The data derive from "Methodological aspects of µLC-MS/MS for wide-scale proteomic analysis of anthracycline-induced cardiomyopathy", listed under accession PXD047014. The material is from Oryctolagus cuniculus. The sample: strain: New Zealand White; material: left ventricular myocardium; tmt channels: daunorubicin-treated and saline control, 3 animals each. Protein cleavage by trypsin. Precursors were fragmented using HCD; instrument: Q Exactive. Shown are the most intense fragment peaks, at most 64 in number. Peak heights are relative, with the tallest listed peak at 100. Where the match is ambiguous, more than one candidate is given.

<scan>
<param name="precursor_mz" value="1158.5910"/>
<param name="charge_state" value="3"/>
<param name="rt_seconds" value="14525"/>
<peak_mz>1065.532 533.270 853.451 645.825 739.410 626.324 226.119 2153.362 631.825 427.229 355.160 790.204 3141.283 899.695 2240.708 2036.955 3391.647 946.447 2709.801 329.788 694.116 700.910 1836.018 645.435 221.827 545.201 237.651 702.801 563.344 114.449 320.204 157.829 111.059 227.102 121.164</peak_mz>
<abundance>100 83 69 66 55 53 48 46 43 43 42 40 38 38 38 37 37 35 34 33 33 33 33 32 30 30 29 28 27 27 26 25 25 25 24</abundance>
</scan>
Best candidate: [TMT6plex]-MQHLNPDPQLIPEQITTDINPEC[Methylthio]LVSPR
Est. probability: 60%
Assigned peaks:
946.45  y8
626.32  b3
739.41  b4
853.45  b5
427.23  b5++
1065.53  b7
533.27  b7++
645.83  b9++
355.16  internal PEQ